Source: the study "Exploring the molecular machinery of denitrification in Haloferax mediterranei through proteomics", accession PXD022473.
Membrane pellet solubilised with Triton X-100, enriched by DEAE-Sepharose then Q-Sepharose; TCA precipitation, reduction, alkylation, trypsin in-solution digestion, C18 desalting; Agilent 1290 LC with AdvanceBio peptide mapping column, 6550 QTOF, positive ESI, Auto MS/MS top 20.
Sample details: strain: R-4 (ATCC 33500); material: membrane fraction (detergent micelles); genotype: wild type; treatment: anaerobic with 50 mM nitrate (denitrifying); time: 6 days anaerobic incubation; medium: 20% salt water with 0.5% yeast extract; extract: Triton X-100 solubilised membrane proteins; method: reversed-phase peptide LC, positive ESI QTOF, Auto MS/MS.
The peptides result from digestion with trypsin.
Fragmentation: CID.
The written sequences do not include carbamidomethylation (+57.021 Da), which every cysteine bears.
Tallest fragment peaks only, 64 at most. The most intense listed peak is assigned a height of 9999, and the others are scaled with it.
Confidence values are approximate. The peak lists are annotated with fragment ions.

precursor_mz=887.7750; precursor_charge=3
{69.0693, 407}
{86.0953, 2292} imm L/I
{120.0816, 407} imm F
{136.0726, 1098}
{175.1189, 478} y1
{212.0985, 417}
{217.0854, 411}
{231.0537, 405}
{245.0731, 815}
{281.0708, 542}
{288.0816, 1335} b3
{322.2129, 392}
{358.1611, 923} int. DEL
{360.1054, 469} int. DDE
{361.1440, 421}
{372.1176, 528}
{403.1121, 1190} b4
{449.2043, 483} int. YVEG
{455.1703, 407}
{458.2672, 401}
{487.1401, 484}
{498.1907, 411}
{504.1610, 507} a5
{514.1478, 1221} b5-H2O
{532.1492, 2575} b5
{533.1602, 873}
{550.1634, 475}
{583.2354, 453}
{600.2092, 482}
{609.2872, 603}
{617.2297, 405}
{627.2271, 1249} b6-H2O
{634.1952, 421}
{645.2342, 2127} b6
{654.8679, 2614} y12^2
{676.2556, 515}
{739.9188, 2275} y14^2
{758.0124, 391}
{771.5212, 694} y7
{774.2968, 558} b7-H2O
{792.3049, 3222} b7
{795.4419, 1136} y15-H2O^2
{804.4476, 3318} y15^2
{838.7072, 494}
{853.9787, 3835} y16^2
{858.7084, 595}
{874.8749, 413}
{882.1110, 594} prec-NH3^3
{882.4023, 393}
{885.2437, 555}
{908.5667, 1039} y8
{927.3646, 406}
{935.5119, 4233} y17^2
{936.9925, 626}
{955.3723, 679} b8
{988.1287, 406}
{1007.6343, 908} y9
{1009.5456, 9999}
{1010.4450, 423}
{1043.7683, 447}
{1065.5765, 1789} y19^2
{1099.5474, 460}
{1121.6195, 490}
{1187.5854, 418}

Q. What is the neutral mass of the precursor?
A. Computed: 2660.303 Da. Method: (m/z − 1.00728) × 3.

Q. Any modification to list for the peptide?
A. None to report.

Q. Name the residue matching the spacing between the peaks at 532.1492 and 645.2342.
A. The gap is 113.0850, which matches leucine or isoleucine (L/I), residue mass 113.0841.

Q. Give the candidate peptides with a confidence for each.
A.
1. DGDDELFYVEGIGEDVHGVTLLLR 0.99

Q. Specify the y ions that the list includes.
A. y1, y7, y8, y9, y12, y14, y15, y16, y17 and y19.

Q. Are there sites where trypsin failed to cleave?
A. None were missed.

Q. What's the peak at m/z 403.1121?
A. The identity of the m/z 403.1121 peak is b4: the first 4 residues (DGDD), charge 1+.